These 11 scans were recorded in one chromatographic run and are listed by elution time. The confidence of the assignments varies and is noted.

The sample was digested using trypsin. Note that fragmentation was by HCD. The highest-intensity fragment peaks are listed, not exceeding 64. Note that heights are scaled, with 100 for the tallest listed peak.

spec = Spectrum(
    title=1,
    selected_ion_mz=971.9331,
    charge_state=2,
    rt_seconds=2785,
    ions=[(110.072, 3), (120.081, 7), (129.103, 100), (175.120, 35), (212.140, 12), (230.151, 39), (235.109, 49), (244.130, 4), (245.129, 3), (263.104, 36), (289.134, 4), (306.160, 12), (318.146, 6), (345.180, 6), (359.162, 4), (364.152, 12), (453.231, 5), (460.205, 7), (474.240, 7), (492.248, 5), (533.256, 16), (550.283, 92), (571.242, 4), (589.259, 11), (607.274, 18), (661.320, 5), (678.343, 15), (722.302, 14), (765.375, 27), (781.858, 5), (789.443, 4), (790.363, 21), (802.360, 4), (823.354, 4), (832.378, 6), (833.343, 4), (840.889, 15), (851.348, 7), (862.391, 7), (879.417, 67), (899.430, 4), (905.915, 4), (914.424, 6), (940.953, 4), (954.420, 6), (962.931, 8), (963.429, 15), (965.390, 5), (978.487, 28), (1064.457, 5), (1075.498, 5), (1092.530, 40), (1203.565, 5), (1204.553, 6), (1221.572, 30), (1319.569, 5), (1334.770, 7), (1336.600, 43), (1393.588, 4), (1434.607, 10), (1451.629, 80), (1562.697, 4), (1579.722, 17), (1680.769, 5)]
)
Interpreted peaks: immonium F 120.081, y(1) 175.120, internal TK-H2O 212.140, internal TK 230.151, a(2) 235.109, internal KD 244.130, internal PF 245.129, b(2) 263.104, y(2)-NH3 289.134, y(2) 306.160, internal TKD 345.180, b(3) 364.152, y(3) 453.231, internal TKDD 460.205, b(4)-H2O 474.240, b(4) 492.248, y(4)-NH3 533.256, y(4) 550.283, b(5)-H2O 589.259, b(5) 607.274, y(5)-NH3 661.320, y(5) 678.343, b(6) 722.302, y(6) 765.375, y(13)-NH3++ 781.858, y(13)++ 790.363, a(7) 823.354, y(14)-NH3++ 832.378, y(14)++ 840.889, b(7) 851.348, y(7)-NH3 862.391, y(7) 879.417, y(15)-NH3++ 905.915, y(15)++ 914.424, precursor-H2O++ 962.931, precursor-NH3++ 963.429, b(8) 965.390, y(8) 978.487, b(9) 1064.457, y(9)-NH3 1075.498, y(9) 1092.530, y(10)-H2O 1203.565, y(10)-NH3 1204.553, y(10) 1221.572, y(11)-NH3 1319.569, y(11) 1336.600, b(12) 1393.588, y(12)-NH3 1434.607, y(12) 1451.629, y(13)-NH3 1562.697, y(13) 1579.722, y(14) 1680.769
Shortlist: {"DFTKDDENVNSQPFMR": "99%"}
Bonds covered: 15 of 15 | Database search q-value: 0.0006

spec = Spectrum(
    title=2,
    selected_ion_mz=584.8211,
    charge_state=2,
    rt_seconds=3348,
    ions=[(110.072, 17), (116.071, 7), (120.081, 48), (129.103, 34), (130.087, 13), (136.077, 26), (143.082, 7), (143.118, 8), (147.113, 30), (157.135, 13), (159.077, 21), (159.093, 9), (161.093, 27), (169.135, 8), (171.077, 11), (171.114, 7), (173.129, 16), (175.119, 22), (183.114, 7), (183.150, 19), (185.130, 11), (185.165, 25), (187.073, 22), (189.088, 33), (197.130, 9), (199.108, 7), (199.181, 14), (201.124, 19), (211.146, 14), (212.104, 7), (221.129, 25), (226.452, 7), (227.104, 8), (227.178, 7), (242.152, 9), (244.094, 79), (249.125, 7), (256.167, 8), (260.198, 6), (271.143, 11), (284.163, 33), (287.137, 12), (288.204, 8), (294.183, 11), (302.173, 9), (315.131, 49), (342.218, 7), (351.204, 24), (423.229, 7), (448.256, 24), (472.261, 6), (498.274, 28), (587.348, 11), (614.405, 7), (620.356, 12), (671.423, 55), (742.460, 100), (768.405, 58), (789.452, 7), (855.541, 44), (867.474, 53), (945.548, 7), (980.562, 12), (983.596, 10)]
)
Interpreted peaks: immonium F 120.081, y(1)-H2O 129.103, y(1)-NH3 130.087, y(1) 147.113, a(2) 161.093, b(2)-H2O 171.077, b(2) 189.088, internal VGN 271.143, b(3)-H2O 284.163, y(2) 294.183, b(3) 302.173, y(3) 351.204, y(4) 498.274, y(7) 768.405, y(8) 867.474, y(9) 980.562
Shortlist: {"TSIVGNVFGFK": "99%"}
Bonds covered: 7 of 10 | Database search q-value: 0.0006

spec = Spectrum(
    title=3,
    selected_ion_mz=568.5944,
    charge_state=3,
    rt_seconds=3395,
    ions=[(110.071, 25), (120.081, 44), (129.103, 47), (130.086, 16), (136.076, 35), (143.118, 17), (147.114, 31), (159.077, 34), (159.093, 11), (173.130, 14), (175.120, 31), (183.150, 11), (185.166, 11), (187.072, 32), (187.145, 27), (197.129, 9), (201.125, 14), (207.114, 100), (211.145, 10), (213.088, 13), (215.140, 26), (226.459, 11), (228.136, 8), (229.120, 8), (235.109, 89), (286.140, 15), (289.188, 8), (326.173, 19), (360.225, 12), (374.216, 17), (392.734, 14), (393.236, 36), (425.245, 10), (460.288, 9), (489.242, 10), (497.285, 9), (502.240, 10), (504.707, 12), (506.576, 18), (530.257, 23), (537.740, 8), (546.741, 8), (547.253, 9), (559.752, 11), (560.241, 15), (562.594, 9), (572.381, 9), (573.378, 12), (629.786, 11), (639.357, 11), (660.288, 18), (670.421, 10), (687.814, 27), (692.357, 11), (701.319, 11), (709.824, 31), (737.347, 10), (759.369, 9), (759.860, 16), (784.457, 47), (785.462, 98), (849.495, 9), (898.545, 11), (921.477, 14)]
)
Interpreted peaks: immonium F 120.081, immonium Y 136.076, a(2) 159.077, y(1) 175.120, b(2) 187.072, b(3) 286.140, y(3) 374.216, y(13)+++ 506.576, y(14)+++ 530.257, precursor-H2O+++ 562.594, y(11)++ 660.288, y(12)++ 709.824
Shortlist: {"DAVVTVPAYFNDAQR with a calcium ion in place of two protons (+37.947 Da); the site is not settled": "40%", "something unlisted": "60%"}

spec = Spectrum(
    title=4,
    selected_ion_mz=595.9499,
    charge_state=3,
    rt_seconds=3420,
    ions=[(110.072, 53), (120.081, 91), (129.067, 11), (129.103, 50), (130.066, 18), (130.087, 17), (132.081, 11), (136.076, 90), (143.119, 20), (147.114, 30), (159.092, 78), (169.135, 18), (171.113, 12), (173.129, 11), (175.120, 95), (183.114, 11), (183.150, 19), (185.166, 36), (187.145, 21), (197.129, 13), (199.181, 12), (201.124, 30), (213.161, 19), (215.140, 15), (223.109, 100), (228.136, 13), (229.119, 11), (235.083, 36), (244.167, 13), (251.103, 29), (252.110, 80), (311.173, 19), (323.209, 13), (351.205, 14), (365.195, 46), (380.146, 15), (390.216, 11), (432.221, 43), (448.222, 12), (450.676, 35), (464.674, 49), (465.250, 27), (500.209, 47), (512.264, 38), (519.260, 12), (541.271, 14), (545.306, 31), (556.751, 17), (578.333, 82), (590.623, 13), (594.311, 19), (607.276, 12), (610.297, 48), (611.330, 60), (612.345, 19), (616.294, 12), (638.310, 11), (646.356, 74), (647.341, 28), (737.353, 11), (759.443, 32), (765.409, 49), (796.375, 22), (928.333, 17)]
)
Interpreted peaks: immonium Y 136.076, y(1) 175.120, a(2) 223.109, b(2) 251.103, b(3) 380.146, y(4) 432.221, y(5) 545.306, y(12)-H2O++ 638.310, y(6) 646.356, y(7) 759.443, b(8) 928.333
Shortlist: {"SYELPDGQVITIGAER and a calcium ion in place of two protons (+37.947 Da), position not fixed by the fragments": "90%"}

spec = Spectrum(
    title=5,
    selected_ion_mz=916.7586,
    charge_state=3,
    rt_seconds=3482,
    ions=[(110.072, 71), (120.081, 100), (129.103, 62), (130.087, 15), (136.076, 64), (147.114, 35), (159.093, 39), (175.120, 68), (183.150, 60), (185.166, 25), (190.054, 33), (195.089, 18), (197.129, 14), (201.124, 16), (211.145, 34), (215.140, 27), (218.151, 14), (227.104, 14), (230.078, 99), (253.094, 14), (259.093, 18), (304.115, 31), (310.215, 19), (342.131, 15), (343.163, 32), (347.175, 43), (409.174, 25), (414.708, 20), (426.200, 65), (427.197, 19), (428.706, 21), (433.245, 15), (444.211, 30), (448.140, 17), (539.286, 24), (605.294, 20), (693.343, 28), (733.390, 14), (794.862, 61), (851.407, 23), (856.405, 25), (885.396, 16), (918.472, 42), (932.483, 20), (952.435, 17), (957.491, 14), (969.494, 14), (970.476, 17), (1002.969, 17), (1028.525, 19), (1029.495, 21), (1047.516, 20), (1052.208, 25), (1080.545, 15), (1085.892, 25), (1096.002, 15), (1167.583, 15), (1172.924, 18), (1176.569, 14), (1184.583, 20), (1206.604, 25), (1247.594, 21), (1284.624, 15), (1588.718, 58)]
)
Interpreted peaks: y(1)-H2O 129.103, y(1)-NH3 130.087, y(1) 147.114, immonium W 159.093, b(2) 230.078, internal TSD 304.115, internal PED 342.131, b(3) 343.163, b(4)-H2O 426.200, y(4) 433.245, b(4) 444.211, b(5)-H2O 539.286, y(6) 605.294, y(7) 733.390, y(15)++ 794.862, y(16)++ 851.407, y(9) 932.483, y(18)++ 952.435, y(19)++ 1002.969, y(10)-H2O 1029.495, y(10) 1047.516, y(20)++ 1096.002, y(11) 1176.569, y(12) 1247.594, y(15) 1588.718
Shortlist: {"DNLTLWTSDLPEDAEDAQKGDATNK via the M+1 peak": "99%"}
Bonds covered: 16 of 24 | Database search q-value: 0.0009

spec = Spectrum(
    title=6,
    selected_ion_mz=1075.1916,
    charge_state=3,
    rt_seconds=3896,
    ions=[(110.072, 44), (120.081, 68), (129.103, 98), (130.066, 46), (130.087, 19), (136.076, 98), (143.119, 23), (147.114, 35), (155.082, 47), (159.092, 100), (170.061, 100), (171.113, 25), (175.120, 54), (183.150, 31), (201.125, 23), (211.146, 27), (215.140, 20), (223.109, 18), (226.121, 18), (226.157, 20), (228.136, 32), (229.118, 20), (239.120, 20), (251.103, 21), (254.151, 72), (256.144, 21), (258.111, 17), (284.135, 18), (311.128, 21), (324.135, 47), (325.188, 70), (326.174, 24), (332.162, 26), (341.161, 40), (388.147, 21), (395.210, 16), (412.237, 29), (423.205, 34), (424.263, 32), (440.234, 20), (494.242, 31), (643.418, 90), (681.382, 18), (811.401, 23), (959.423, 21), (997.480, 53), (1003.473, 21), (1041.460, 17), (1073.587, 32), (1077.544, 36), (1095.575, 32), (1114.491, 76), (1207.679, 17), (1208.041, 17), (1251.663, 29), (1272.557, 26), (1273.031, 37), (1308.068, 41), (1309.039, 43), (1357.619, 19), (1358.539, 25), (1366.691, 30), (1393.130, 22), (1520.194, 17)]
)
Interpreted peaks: immonium F 120.081, y(1)-H2O 129.103, y(1)-NH3 130.087, immonium Y 136.076, y(1) 147.114, a(2) 223.109, b(2) 251.103, b(3)-H2O 332.162, y(6) 643.418, y(10) 1095.575, y(12) 1251.663, y(13) 1366.691
Shortlist: {"YSVEQVGVTVEFYGGELN[+0.9840]GVSYSDPATVKK": "60%", "something unlisted": "40%"}

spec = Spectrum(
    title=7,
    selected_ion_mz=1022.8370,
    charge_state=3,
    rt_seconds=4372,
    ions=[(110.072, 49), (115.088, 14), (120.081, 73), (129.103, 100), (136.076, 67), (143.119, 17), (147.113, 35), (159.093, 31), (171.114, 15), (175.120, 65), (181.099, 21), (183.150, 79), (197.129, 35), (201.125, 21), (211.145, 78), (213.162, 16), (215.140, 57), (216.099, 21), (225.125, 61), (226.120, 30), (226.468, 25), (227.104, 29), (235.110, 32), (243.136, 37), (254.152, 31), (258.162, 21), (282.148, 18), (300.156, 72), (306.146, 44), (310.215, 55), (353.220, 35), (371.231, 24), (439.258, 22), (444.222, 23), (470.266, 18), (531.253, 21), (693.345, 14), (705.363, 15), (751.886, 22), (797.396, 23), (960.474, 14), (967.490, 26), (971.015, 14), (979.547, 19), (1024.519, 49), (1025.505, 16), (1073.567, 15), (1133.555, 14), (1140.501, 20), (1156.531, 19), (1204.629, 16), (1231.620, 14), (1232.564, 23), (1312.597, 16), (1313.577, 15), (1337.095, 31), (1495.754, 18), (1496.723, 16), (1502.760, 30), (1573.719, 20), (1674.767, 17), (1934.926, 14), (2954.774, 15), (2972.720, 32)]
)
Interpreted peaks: immonium H 110.072, immonium Y 136.076, y(1) 175.120, b(2) 235.110, b(3) 306.146, y(7) 797.396, y(17)++ 967.490, y(9) 1025.505, y(19)++ 1073.567, b(11) 1133.555, y(10) 1156.531
Shortlist: {"YAAISQDN[+0.9840]GLVPIVEPEIMLDGEHGIER": "85%", "YAAISQ[+0.9840]DNGLVPIVEPEIMLDGEHGIER": "5%"}
Bonds covered: 8 of 27

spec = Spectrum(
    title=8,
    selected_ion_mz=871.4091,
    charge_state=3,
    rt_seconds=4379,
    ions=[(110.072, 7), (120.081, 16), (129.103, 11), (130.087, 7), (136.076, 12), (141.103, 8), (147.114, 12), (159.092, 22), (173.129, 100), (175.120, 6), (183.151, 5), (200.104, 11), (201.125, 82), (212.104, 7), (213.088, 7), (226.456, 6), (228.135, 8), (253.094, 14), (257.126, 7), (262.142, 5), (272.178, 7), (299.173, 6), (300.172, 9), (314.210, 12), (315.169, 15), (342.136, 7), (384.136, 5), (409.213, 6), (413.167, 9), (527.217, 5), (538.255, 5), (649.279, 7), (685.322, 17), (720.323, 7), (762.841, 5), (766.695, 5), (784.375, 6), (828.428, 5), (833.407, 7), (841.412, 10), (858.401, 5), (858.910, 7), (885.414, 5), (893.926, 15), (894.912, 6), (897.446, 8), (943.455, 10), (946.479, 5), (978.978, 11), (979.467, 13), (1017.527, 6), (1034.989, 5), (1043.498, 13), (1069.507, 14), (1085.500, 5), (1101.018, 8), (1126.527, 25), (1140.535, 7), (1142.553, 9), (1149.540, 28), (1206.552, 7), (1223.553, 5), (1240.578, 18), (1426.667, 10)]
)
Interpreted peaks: -
Shortlist: no confident match

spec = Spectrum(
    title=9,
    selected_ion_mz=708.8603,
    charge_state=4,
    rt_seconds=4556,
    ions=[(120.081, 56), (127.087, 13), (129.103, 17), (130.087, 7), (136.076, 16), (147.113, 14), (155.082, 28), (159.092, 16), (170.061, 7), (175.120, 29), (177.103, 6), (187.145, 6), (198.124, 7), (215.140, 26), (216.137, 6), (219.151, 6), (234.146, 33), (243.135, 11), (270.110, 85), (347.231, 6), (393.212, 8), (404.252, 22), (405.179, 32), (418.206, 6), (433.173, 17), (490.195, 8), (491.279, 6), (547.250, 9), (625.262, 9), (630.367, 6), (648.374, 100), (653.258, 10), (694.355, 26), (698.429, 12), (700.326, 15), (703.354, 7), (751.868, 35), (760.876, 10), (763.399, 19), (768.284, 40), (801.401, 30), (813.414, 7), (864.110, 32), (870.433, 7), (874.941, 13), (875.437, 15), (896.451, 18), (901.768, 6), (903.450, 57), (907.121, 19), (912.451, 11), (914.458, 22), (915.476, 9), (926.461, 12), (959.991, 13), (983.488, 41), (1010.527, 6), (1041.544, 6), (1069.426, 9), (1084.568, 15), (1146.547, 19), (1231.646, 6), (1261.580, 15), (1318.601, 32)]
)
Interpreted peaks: -
Shortlist: unidentified

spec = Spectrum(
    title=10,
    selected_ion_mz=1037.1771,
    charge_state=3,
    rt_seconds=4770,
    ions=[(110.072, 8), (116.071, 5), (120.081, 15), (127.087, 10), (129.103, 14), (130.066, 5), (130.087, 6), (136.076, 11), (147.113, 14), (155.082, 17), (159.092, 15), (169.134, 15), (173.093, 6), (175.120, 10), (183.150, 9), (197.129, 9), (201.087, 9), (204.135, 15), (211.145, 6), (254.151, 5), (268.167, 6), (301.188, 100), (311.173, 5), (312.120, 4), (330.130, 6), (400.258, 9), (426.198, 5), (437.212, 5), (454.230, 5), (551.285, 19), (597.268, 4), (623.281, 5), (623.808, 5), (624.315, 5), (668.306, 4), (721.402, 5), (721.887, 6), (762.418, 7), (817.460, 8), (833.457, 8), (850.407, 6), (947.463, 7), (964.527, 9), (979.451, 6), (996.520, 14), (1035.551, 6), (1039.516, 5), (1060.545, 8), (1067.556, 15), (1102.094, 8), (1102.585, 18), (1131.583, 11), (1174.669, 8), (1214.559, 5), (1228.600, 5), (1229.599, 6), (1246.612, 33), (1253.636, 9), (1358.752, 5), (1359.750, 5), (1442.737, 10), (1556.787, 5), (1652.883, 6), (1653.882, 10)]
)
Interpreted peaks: immonium H 110.072, immonium F 120.081, a(2) 127.087, y(1)-H2O 129.103, y(1)-NH3 130.087, immonium Y 136.076, y(1) 147.113, b(2) 155.082, immonium W 159.092, internal PV-CO 169.134, internal AT 173.093, internal PL-CO 183.150, internal PV 197.129, y(2) 204.135, internal PL 211.145, internal VPG 254.151, b(3) 268.167, y(3) 301.188, internal PVN 311.173, y(4) 400.258, internal DPVN 426.198, internal PLEN 454.230, b(12)++ 623.808, b(12)++ isotope 624.315, y(7) 762.418, y(8) 833.457, b(9) 947.463, y(9) 996.520, b(10) 1060.545, y(10) 1067.556, b(11) 1131.583, b(12)-H2O 1228.600, b(12)-H2O isotope 1229.599, b(12) 1246.612, y(11) 1253.636, b(14) 1442.737, b(15) 1556.787
Shortlist: {"GPLENLADHLADPVNNNAWAYATNFVPGK via the M+1 peak": "80%", "something unlisted": "20%"}

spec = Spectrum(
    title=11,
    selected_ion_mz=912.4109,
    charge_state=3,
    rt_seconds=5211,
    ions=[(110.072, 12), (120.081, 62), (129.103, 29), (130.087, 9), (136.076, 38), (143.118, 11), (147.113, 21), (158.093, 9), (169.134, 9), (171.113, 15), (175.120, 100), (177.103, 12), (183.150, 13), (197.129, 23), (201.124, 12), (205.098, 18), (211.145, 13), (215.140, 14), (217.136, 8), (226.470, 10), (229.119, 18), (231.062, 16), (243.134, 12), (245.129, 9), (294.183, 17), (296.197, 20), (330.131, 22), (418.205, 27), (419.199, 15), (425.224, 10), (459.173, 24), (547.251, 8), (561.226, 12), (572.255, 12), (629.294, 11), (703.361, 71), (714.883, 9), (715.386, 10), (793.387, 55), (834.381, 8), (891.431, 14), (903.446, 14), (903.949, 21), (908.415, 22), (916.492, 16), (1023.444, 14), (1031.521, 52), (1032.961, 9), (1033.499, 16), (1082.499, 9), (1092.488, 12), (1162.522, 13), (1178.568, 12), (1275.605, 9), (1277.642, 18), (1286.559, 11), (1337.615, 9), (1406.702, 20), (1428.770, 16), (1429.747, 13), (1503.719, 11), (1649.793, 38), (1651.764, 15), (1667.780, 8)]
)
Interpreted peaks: immonium F 120.081, y(1)-H2O 129.103, y(1)-NH3 130.087, immonium Y 136.076, y(1) 147.113, b(2) 231.062, y(2) 294.183, b(3) 330.131, y(3) 425.224, b(4) 459.173, b(5) 572.255, y(17)++ 1032.961, y(18)++ 1082.499, b(10) 1092.488, y(10) 1286.559
Shortlist: {"DDVELVAVNDPFISTDYMTYMFK + a sodium ion in place of a proton (+21.982 Da) (site open)": "40%", "something unlisted": "60%"}